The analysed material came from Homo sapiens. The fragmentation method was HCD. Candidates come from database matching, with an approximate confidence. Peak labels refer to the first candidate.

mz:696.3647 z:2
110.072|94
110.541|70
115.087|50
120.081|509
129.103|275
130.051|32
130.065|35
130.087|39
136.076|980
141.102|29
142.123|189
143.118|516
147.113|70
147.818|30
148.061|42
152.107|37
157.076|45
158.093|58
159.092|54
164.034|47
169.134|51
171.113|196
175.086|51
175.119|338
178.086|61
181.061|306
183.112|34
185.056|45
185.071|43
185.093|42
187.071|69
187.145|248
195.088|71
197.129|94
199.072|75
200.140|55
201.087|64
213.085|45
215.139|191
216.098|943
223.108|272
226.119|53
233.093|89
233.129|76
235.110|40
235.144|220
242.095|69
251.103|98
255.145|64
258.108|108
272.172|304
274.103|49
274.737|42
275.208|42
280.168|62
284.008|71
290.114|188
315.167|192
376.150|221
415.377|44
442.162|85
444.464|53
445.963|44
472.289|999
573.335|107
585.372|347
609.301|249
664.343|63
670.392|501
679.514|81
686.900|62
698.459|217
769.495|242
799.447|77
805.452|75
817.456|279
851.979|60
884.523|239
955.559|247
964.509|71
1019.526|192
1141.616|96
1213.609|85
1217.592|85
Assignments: {"y1": 175.12, "y4": 472.29, "y5": 585.37, "y6": 698.46, "y7": 769.50, "y8": 884.52, "y9": 955.56, "y11": 1141.62, "b2": 251.10, "y1-NH3": 158.09, "b2-H2O": 233.09, "b3-H2O": 290.11, "a2": 223.11, "internal-GEA": 258.11, "internal-SGE": 274.10, "Y immonium": 136.08}
Possible sequences:
1) YSGEADALLPSLR, 0.99
Elemental formula: C61H98N16O21 | Theoretical neutral mass: 1390.7092 Da | Precursor error: +4.0 ppm | Share of listed intensity explained: 35% | Cleavages seen: 8 of 12 | From protein: Alsin (ALS2, Q96Q42) | Location: 513-525 | Organism: Homo sapiens | Neutral mass: 1390.715 Da